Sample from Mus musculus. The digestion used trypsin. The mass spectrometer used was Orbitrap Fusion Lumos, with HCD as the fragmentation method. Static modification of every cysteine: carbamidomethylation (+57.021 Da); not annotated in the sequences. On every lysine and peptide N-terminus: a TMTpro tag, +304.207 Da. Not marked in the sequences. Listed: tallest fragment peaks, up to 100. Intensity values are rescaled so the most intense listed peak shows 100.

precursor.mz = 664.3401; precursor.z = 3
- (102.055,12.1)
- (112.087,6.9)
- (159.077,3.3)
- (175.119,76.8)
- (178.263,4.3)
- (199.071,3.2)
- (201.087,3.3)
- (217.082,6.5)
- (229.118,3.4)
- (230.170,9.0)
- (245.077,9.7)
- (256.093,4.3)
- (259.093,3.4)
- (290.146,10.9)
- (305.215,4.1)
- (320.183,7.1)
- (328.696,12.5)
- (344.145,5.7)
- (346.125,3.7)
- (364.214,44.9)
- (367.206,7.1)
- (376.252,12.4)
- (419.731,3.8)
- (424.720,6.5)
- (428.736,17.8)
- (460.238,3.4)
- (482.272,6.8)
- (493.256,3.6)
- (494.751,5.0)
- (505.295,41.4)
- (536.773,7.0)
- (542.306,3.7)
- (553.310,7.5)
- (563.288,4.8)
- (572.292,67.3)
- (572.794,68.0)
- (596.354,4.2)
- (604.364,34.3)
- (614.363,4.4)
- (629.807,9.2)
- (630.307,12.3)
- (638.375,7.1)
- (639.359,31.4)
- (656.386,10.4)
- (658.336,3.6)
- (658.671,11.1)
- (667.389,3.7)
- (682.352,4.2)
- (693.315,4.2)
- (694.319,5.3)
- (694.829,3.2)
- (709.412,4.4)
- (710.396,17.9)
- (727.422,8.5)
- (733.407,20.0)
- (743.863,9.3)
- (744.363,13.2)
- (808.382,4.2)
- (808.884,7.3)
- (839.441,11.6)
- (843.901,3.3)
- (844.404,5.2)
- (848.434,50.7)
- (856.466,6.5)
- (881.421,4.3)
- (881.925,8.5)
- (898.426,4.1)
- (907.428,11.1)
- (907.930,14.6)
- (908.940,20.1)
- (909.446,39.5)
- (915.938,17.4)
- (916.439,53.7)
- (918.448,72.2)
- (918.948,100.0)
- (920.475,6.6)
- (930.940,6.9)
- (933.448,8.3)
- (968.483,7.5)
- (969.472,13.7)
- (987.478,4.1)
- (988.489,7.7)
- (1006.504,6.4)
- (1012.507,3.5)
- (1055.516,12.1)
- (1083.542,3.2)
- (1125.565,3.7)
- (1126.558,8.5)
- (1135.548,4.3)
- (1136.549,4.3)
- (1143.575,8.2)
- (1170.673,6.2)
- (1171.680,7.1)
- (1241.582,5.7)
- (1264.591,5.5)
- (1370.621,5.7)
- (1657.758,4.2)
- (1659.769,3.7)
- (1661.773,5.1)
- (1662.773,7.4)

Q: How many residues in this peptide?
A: Length: 15 residues.

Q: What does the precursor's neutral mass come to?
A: Take the m/z, subtract 1.00728, multiply what remains by 3, and you get 1989.998 Da.

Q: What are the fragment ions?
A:
- 175.119: y1 +R
- 290.146: y2 +D
- 656.386: y5 +PLR
- 328.696: y5²⁺
- 727.422: y6 +A
- 364.214: y6²⁺
- 856.466: y7 +E
- 428.736: y7²⁺
- 493.256: y8²⁺ +E
- 536.773: y9²⁺ +S
- 1143.575: y10 +A
- 572.292: y10²⁺
- 629.807: y11²⁺ +D
- 743.863: y13²⁺ +VE
- 808.382: y14²⁺ +E
- 376.252: b1 +A
- 505.295: b2 +E
- 604.364: b3 +V
- 733.407: b4 +E
- 848.434: b5 +D
- 1006.504: b7 +AS
- 1135.548: b8 +E
- 1264.591: b9 +E
- 542.306: y4-NH3
- 638.375: y5-H2O
- 639.359: y5-NH3
- 320.183: y5-NH3²⁺
- 709.412: y6-H2O
- 710.396: y6-NH3
- 839.441: y7-NH3
- 419.731: y7-H2O²⁺
- 968.483: y8-NH3
- 1055.516: y9-NH3
- 1125.565: y10-H2O
- 1126.558: y10-NH3
- 563.288: y10-H2O²⁺
- 1241.582: y11-NH3
- 1370.621: y12-NH3
- 988.489: b7-H2O
- 658.336: precursor-H2O³⁺
- 159.077: int(AS)
- 199.071: int(SE-H2O)
- 201.087: int(EA)
- 217.082: int(SE)
- 229.118: int(EV)
- 245.077: int(ED)
- 259.093: int(EE)
- 344.145: int(VED)
- 346.125: int(SEE)
- 482.272: int(PLRD)
- 102.055: immonium E
- 112.087: immonium R-NH3
- 305.215: intact tag
- 572.794: y10²⁺ isotope
- 630.307: y11²⁺ isotope
- 744.363: y13²⁺ isotope
- 808.884: y14²⁺ isotope
- 1136.549: b8 isotope

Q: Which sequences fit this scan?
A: AEVEDASEEAPLRDR
Confidence in the match: 0.99

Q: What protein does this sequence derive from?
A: Sarcalumenin (Srl, Q7TQ48), residues 20 to 34.

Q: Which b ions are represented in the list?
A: b1, b2, b3, b4, b5, b7, b8 and b9.

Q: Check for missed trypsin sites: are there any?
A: Missed after R13; count 1.

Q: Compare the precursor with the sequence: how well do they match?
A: m/z calculated: 664.3382. Resulting error: +2.8 ppm.